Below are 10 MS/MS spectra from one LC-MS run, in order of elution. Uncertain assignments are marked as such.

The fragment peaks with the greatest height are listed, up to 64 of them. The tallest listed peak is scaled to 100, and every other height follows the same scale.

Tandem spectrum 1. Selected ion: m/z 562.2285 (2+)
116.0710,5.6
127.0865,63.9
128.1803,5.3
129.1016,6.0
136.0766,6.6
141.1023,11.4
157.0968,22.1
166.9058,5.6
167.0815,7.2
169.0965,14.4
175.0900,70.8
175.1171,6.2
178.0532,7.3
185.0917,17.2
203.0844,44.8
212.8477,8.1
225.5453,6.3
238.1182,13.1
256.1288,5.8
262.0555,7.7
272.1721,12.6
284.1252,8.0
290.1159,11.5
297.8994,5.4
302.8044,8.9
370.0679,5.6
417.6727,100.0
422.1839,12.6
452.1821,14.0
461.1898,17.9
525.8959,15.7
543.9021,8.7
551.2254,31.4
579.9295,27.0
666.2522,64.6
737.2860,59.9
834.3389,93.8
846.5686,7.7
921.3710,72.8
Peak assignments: 141.1023 [internal PA-28] | 157.0968 [internal SP-28] | 167.0815 [internal SP-18] | 169.0965 [internal PA] | 175.0900 [a2] | 175.1171 [y1] | 185.0917 [internal SP] | 203.0844 [b2] | 238.1182 [internal SPA-18] | 256.1288 [internal SPA] | 284.1252 [internal PAD] | 290.1159 [b3] | 417.6727 [y7^2+] | 422.1839 [y3] | 452.1821 [y8-18^2+] | 461.1898 [y8^2+] | 551.2254 [y4] | 666.2522 [y5] | 737.2860 [y6] | 834.3389 [y7] | 921.3710 [y8]
Candidates: {"AMSPADEC[Carbamidomethyl]SR": 0.99}
Monoisotopic mass: 1122.4434 Da; Matched intensity: 77%; Measured neutral mass: 1122.442 Da; Order not shown by the fragments: A1-M2, C8-S9

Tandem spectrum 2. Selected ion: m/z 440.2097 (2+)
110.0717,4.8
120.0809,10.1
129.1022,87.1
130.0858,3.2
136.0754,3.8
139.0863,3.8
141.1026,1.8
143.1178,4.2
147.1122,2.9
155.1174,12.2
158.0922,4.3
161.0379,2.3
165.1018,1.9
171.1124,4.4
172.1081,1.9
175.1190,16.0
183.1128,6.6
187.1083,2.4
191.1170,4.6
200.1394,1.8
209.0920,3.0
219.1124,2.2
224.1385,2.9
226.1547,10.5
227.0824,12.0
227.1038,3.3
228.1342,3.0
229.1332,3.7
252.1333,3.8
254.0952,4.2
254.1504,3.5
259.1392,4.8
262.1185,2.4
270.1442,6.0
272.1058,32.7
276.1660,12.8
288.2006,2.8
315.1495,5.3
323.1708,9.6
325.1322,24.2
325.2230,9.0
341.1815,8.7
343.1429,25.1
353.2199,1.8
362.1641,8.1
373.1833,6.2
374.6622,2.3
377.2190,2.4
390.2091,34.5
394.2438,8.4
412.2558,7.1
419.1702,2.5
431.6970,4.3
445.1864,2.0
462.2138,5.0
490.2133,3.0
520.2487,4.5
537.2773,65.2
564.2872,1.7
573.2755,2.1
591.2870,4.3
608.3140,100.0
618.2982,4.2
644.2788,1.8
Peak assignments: 120.0809 [immonium F] | 158.0922 [y1-17] | 175.1190 [y1] | 191.1170 [internal AF-28] | 200.1394 [internal KA] | 219.1124 [internal AF] | 254.0952 [b2-18] | 259.1392 [y2-17] | 262.1185 [internal FN] | 272.1058 [b2] | 276.1660 [y2] | 315.1495 [a3] | 325.1322 [b3-18] | 343.1429 [b3] | 373.1833 [y3-17] | 390.2091 [y3] | 431.6970 [parent-17^2+] | 462.2138 [a4] | 490.2133 [b4] | 520.2487 [y4-17] | 537.2773 [y4] | 591.2870 [y5-17] | 608.3140 [y5]
Candidates: {"C[Pyro-carbamidomethyl]KAFNTR": 0.75}
Measured neutral mass: 878.405 Da

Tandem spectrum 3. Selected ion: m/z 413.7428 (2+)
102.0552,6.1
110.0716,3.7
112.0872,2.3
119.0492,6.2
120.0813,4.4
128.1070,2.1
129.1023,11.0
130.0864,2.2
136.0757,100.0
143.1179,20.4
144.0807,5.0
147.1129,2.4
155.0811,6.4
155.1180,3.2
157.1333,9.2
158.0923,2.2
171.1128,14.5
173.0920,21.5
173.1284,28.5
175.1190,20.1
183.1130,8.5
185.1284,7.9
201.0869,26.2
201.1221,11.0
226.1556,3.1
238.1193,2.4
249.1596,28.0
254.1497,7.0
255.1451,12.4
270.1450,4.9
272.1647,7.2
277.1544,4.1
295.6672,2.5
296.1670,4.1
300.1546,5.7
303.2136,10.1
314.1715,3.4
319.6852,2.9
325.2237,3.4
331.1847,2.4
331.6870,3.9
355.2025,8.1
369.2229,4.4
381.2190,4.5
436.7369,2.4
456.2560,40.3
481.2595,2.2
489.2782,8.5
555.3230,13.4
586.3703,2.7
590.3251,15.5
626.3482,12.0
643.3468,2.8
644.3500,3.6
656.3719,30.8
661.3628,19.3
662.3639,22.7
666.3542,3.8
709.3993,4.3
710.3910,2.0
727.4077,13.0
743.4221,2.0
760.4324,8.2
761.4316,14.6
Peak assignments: 102.0552 [immonium E] | 112.0872 [immonium R-17] | 143.1179 [a2] | 158.0923 [y1-17] | 171.1128 [b2] | 175.1190 [y1] | 300.1546 [b3] | 303.2136 [y2] | 314.1715 [internal AEL] | 319.6852 [y5-18^2+] | 355.2025 [y6-18^2+] | 656.3719 [y5] | 709.3993 [y6-18] | 727.4077 [y6]
Candidates: {"VAELE[Dehydrated]KR": 0.80, "VAE[Dehydrated]LEKR": 0.05}
Measured neutral mass: 825.471 Da

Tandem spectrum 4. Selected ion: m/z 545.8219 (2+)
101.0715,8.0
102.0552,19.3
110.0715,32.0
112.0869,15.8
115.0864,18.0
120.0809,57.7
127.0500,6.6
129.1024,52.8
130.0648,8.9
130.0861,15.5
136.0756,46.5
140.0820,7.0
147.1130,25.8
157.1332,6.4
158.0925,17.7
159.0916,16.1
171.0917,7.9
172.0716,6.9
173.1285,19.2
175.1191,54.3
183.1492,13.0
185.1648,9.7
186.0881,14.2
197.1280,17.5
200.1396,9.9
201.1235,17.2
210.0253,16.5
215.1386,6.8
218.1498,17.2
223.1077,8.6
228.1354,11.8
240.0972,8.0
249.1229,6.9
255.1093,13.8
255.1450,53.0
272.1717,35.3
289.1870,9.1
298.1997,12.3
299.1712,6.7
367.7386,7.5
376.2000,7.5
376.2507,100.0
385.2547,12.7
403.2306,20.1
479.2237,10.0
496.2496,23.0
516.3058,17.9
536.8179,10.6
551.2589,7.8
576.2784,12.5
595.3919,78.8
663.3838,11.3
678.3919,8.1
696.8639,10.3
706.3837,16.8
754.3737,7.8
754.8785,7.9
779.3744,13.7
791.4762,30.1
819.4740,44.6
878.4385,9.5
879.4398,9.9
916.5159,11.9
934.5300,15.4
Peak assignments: 112.0869 [immonium R-17] | 158.0925 [y1-17] | 175.1191 [y1] | 197.1280 [a2] | 255.1450 [y2-17] | 272.1717 [y2] | 298.1997 [y5^2+] | 367.7386 [y6-17^2+] | 376.2507 [y6^2+] | 385.2547 [y3] | 479.2237 [b4-17] | 496.2496 [b4] | 536.8179 [parent-18^2+] | 576.2784 [b5-17] | 595.3919 [y5] | 678.3919 [a6] | 706.3837 [b6] | 791.4762 [a7] | 819.4740 [b7] | 916.5159 [b8]
Candidates: {"Q[Ammonia-loss]LDRPLLPR": 0.65}
Measured neutral mass: 1089.629 Da

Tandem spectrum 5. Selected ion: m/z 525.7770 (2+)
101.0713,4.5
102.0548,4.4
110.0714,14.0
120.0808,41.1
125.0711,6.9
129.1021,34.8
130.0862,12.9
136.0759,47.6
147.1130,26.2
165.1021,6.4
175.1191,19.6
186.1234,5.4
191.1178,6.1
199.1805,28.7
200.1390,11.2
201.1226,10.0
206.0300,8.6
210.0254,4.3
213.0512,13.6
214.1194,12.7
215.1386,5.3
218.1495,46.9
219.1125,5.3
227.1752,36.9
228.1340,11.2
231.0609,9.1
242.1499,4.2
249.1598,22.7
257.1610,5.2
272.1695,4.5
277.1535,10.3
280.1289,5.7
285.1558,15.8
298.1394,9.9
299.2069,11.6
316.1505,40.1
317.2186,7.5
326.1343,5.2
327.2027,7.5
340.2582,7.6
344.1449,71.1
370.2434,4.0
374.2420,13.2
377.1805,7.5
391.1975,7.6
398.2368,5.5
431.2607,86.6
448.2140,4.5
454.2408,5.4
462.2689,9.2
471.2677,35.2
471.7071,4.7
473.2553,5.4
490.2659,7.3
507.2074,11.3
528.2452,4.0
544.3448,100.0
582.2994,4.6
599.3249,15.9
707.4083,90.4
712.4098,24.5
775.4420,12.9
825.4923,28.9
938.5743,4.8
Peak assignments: 129.1021 [y1-18] | 130.0862 [y1-17] | 136.0759 [immonium Y] | 147.1130 [y1] | 200.1390 [y2-18] | 201.1226 [y2-17] | 213.0512 [b2-18] | 214.1194 [internal GGV] | 218.1495 [y2] | 228.1340 [internal IGG] | 231.0609 [b2] | 249.1598 [internal LY-28] | 277.1535 [internal LY] | 285.1558 [internal GGVA] | 299.2069 [y3-18] | 316.1505 [a3] | 317.2186 [y3] | 326.1343 [b3-18] | 327.2027 [internal IGGV] | 344.1449 [b3] | 374.2420 [y4] | 391.1975 [internal YIGG] | 431.2607 [y5] | 507.2074 [b4] | 544.3448 [y6] | 707.4083 [y7]
Candidates: {"[Formyl]-SDLYIGGVAK": 0.85}
Monoisotopic mass: 1049.5393 Da; Matched intensity: 64%; Measured neutral mass: 1049.539 Da; Order not shown by the fragments: S1-D2

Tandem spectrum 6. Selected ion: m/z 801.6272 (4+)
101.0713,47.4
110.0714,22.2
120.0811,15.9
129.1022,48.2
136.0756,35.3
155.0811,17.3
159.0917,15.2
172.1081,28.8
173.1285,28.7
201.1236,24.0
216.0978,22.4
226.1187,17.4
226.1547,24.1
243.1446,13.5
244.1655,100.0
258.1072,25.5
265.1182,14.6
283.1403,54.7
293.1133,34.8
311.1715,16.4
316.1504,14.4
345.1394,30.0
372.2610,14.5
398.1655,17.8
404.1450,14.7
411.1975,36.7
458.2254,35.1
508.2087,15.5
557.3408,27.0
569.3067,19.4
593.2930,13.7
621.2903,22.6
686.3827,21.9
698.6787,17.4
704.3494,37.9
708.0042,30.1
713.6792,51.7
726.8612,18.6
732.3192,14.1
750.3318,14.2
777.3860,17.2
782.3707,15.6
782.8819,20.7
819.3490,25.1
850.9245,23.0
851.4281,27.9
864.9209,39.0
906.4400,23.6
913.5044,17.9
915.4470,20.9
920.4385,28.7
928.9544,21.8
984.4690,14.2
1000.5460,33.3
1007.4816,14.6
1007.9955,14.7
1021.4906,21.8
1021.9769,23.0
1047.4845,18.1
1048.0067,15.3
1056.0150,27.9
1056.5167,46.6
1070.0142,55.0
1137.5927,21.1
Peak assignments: 101.0713 [immonium Q] | 110.0714 [immonium H] | 120.0811 [immonium F] | 129.1022 [y1-18] | 136.0756 [immonium Y] | 155.0811 [internal PG] | 159.0917 [immonium W] | 173.1285 [a2] | 201.1236 [b2] | 216.0978 [internal SQ] | 226.1547 [y2-18] | 243.1446 [internal NK] | 244.1655 [y2] | 258.1072 [internal QE] | 265.1182 [internal EY-28] | 283.1403 [internal PGQ] | 293.1133 [internal EY] | 311.1715 [b3-18] | 316.1504 [internal SID] | 345.1394 [internal SQE] | 372.2610 [y3] | 398.1655 [internal DPGQ] | 411.1975 [internal PGQQ] | 458.2254 [b4] | 557.3408 [y5] | 569.3067 [y10^2+] | 593.2930 [a5] | 621.2903 [b5] | 686.3827 [y6] | 713.6792 [y18^3+] | 726.8612 [y12^2+] | 732.3192 [b6-18] | 750.3318 [b6] | 782.8819 [y13-17^2+] | 819.3490 [b7-18] | 864.9209 [y14^2+] | 913.5044 [y8] | 920.4385 [y15-17^2+] | 928.9544 [y15^2+] | 984.4690 [y16-17^2+] | 1000.5460 [y9] | 1021.4906 [y17^2+] | 1070.0142 [y18^2+] | 1137.5927 [y10]
Candidates: {"LSQEYESIDPGQQFT[Formyl]WEHSNLEANKPK": 0.70}
Measured neutral mass: 3202.480 Da

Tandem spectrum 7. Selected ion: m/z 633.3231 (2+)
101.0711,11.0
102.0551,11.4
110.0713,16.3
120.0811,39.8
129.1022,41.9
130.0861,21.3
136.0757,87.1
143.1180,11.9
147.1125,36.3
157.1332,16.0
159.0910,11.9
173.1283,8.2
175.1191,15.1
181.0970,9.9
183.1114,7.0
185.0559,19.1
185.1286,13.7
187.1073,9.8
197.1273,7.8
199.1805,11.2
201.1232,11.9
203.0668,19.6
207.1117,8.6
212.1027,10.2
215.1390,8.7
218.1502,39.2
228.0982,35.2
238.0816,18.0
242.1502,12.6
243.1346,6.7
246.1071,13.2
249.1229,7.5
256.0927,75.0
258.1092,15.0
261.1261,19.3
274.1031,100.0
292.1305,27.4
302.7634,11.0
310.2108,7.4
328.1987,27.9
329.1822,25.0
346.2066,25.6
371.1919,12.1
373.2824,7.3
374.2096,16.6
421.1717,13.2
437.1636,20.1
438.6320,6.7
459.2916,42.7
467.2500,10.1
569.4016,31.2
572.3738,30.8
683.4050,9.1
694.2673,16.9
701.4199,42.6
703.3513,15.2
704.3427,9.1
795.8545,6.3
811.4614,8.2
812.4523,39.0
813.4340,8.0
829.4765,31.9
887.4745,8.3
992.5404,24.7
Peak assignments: 101.0711 [immonium Q] | 102.0551 [immonium E] | 129.1022 [y1-18] | 130.0861 [y1-17] | 136.0757 [immonium Y] | 147.1125 [y1] | 185.0559 [b2-18] | 201.1232 [y2-17] | 203.0668 [b2] | 215.1390 [internal EL-28] | 218.1502 [y2] | 242.1502 [internal LQ] | 243.1346 [internal EL] | 246.1071 [a3] | 256.0927 [b3-18] | 258.1092 [internal QE] | 274.1031 [b3] | 292.1305 [internal YQ] | 328.1987 [y3-18] | 329.1822 [y3-17] | 346.2066 [y3] | 371.1919 [internal QEL] | 421.1717 [internal YQE] | 437.1636 [b4] | 459.2916 [y4] | 572.3738 [y5] | 683.4050 [y6-18] | 694.2673 [b6] | 701.4199 [y6] | 811.4614 [y7-18] | 812.4523 [y7-17] | 829.4765 [y7] | 992.5404 [y8]
Candidates: {"[Formyl]-SSAYQELLQAK": 0.90}
Monoisotopic mass: 1264.6299 Da; Matched intensity: 69%; Measured neutral mass: 1264.632 Da; Order not shown by the fragments: S1-S2

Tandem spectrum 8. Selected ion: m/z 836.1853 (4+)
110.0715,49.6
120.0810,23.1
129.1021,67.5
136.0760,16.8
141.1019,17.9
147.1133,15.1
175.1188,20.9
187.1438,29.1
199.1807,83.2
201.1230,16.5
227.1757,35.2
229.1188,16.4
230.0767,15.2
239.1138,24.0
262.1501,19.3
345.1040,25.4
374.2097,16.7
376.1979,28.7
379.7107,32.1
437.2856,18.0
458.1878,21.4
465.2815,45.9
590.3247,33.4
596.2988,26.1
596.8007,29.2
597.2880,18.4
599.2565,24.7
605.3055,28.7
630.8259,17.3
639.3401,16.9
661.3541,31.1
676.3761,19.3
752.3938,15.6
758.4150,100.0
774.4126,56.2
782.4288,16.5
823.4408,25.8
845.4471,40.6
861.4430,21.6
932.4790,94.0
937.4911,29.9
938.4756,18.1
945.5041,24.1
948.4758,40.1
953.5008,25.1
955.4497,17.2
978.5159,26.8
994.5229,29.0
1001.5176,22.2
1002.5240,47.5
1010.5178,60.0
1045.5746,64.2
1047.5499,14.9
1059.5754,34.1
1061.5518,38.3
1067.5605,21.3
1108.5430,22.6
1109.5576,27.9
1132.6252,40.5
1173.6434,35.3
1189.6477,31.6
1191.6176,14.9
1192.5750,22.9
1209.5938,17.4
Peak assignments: no ion series assigned
Candidates: no peptide assigned
Measured neutral mass: 3340.712 Da

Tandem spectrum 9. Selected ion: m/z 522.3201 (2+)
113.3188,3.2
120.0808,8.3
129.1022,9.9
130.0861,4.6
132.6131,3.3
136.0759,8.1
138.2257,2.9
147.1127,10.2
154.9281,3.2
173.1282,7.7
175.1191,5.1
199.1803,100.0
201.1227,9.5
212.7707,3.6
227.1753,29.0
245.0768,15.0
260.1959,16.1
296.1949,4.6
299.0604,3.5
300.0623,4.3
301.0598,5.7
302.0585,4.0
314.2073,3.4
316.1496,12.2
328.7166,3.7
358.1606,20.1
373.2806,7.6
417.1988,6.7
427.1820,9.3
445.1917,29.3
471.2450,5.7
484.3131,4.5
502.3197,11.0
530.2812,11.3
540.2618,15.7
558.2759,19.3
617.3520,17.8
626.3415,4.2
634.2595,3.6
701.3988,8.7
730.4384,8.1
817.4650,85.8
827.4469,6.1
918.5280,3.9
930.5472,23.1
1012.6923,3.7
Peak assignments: 129.1022 [y1-18] | 130.0861 [y1-17] | 147.1127 [y1] | 245.0768 [b2] | 260.1959 [y2] | 358.1606 [b3] | 373.2806 [y3] | 471.2450 [b4] | 530.2812 [a5] | 540.2618 [b5-18] | 558.2759 [b5]
Candidates: {"[Formyl]-ESILSLLIK": 0.90}
Monoisotopic mass: 1042.6274 Da; Matched intensity: 23%; Measured neutral mass: 1042.626 Da; Order not shown by the fragments: E1-S2

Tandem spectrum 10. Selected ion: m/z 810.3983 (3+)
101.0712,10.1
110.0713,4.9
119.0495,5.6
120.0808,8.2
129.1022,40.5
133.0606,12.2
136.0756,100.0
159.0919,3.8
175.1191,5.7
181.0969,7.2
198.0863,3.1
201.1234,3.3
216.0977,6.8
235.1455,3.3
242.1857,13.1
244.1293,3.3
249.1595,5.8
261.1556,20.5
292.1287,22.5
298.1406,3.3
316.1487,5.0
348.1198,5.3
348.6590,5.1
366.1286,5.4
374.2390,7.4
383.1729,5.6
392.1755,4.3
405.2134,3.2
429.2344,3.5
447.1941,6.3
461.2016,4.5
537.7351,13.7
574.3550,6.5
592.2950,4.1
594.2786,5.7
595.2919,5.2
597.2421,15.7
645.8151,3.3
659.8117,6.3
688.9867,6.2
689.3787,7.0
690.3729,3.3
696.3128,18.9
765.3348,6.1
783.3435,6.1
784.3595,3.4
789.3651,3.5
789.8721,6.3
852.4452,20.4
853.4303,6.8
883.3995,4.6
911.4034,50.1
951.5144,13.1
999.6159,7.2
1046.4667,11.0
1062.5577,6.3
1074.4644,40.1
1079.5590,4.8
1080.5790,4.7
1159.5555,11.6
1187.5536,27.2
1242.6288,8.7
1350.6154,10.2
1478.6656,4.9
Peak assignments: 101.0712 [immonium Q] | 133.0606 [y1] | 136.0756 [immonium Y] | 198.0863 [internal SQ-18] | 201.1234 [internal SI] | 216.0977 [internal SQ] | 242.1857 [internal LK] | 244.1293 [y2-17] | 261.1556 [y2] | 292.1287 [internal QY] | 298.1406 [internal APE] | 316.1487 [internal EVS] | 348.1198 [internal YDS-18] | 348.6590 [b6^2+] | 366.1286 [internal YDS] | 374.2390 [y3] | 383.1729 [b7-18^2+] | 392.1755 [b7^2+] | 405.2134 [internal QYI] | 429.2344 [internal DSIL] | 447.1941 [b8-18^2+] | 537.7351 [b9^2+] | 574.3550 [y5] | 594.2786 [b10^2+] | 597.2421 [b5] | 689.3787 [y6] | 696.3128 [b6] | 765.3348 [b7-18] | 783.3435 [b7] | 789.3651 [b13^2+] | 789.8721 [b13^2+ iso1] | 852.4452 [y7] | 911.4034 [b8] | 951.5144 [y8] | 1046.4667 [a9] | 1074.4644 [b9] | 1079.5590 [y9] | 1159.5555 [a10] | 1187.5536 [b10] | 1242.6288 [y10] | 1350.6154 [b11] | 1478.6656 [b12]
Candidates: {"C[Pyro-carbamidomethyl]RAPEVSQYIYQVYDSILKN": 0.70}
Measured neutral mass: 2428.173 Da

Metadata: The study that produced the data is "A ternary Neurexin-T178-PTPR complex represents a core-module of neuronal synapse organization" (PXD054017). Organisms in this study: Mus musculus and Rattus norvegicus. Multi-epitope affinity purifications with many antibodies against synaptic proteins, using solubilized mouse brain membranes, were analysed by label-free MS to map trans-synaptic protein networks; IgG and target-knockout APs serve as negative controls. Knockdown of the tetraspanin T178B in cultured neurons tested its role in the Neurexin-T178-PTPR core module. The enzyme used for digestion was trypsin.